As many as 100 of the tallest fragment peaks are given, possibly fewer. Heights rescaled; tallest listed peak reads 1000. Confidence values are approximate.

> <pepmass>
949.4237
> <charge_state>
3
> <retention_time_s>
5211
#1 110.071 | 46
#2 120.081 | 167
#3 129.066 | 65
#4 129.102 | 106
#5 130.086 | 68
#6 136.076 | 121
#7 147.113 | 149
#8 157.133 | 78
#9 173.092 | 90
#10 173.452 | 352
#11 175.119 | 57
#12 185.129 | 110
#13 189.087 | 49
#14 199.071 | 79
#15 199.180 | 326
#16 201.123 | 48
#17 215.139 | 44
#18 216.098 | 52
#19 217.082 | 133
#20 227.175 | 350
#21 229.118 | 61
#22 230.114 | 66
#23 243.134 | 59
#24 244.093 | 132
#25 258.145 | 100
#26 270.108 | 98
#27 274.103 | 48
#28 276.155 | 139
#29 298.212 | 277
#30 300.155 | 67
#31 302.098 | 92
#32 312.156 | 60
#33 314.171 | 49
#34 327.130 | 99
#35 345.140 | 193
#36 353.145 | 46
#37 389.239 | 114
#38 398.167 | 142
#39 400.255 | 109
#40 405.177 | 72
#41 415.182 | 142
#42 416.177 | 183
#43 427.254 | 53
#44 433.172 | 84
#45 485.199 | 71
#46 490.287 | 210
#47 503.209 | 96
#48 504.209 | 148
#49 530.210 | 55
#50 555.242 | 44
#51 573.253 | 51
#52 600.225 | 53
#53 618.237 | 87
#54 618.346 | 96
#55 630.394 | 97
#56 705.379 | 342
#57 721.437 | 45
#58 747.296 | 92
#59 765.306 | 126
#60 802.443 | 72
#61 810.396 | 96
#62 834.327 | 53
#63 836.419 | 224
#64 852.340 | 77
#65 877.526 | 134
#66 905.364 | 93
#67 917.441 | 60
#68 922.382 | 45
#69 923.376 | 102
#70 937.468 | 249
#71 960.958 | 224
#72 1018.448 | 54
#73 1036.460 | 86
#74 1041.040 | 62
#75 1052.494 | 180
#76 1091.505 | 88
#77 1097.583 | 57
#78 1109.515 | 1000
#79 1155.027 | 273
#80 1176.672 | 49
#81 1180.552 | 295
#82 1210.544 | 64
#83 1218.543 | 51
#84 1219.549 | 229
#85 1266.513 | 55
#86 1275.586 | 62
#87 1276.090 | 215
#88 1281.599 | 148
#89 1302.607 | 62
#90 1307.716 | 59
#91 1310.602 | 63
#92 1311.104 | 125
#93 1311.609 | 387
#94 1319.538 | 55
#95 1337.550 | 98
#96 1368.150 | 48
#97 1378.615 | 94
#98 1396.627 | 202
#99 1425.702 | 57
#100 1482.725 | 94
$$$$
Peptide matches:
- GADTASDFSALDDALDTAGDTMSQTLEK - 0.99
Modified residues: none
Elemental formula: C116H184N30O51S
Calculated monoisotopic mass: 2845.2447 Da
Precursor mass error: +1.6 ppm
Intensity explained: 58%
Bonds covered: 25 of 27
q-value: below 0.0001
Protein: Methyl-accepting chemotaxis protein (SMUL_2844, A0AA86AQW1)
Species: Sulfurospirillum multivorans
Neutral mass: 2845.249 Da
Stretches of unproven order: G1-A2
Ion assignments:
| m/z | ion |
|---|---|
| 147.113 | y1 |
| 276.155 | y2 |
| 389.239 | y3 |
| 490.287 | y4 |
| 618.346 | y5 |
| 705.379 | y6 |
| 836.419 | y7 |
| 937.468 | y8 |
| 1052.494 | y9 |
| 1109.515 | y10 |
| 1180.552 | y11 |
| 1281.599 | y12 |
| 1396.627 | y13 |
| 129.066 | b2 |
| 244.093 | b3 |
| 345.140 | b4 |
| 416.177 | b5 |
| 503.209 | b6 |
| 618.237 | b7 |
| 765.306 | b8 |
| 852.340 | b9 |
| 923.376 | b10 |
| 1036.460 | b11 |
| 1266.513 | b13 |
| 1337.550 | b14 |
| 129.102 | y1-18 |
| 130.086 | y1-17 |
| 258.145 | y2-18 |
| 1091.505 | y10-18 |
| 1378.615 | y13-18 |
| 327.130 | b4-18 |
| 398.167 | b5-18 |
| 485.199 | b6-18 |
| 600.225 | b7-18 |
| 747.296 | b8-18 |
| 834.327 | b9-18 |
| 905.364 | b10-18 |
| 1018.448 | b11-18 |
| 1319.538 | b14-18 |
| 216.098 | a3 |
| 157.133 | internal AL-28 |
| 173.092 | internal TA |
| 185.129 | internal AL |
| 189.087 | internal DT-28 |
| 199.071 | internal DT-18 |
| 201.123 | internal LD-28 |
| 215.139 | internal TL |
| 217.082 | internal DT |
| 229.118 | internal LD |
| 230.114 | internal QT |
| 243.134 | internal LE |
| 274.103 | internal ASD |
| 300.155 | internal ALD |
| 302.098 | internal DDA |
| 415.182 | internal ALDD |
| 120.081 | imm F |

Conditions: Species listed for the study: Sulfurospirillum multivorans and Sulfurospirillum cavolei NBRC 109482. The sample: material: cells; extract: crude extract, short SDS gel cleanup. The protein sample was treated with trypsin for digestion. Fragmentation: HCD; instrument: Orbitrap Fusion.